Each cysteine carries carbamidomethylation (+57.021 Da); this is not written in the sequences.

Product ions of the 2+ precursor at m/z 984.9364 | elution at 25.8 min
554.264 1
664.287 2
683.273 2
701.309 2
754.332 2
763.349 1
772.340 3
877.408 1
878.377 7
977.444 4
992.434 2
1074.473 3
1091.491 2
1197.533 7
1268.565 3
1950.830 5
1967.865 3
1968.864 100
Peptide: ESGLANEAGYVDVDDGTTR
Posterior probability: 0.90
Mods: none
Calculated mass: 1967.8708 Da
Source protein: FAD/NAD(P)-binding domain-containing protein (PDIGIT_LOCUS9932, A0A9W4UII8)
Position in protein: 291-309
Protein's organism: Periconia digitata
Neutral mass: 1967.858 Da
Residues the ladder does not order: E1-E7, G9-Y10, D14-R19
Labelled peaks: {"664.287": "y(6)", "701.309": "b(7)", "754.332": "b(8)-H2O", "763.349": "y(7)", "772.340": "b(8)", "878.377": "y(8)", "977.444": "y(9)", "992.434": "b(10)", "1074.473": "b(11)-NH3", "1091.491": "b(11)", "1197.533": "y(11)", "1268.565": "y(12)", "1968.864": "parent"}

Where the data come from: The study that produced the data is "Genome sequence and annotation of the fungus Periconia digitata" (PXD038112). Species: Periconia digitata. Recorded for this sample: strain: Y3 (CNCM I-4278); material: mycelium. The proteins underwent trypsin digestion. Instrument of acquisition: timsTOF Pro.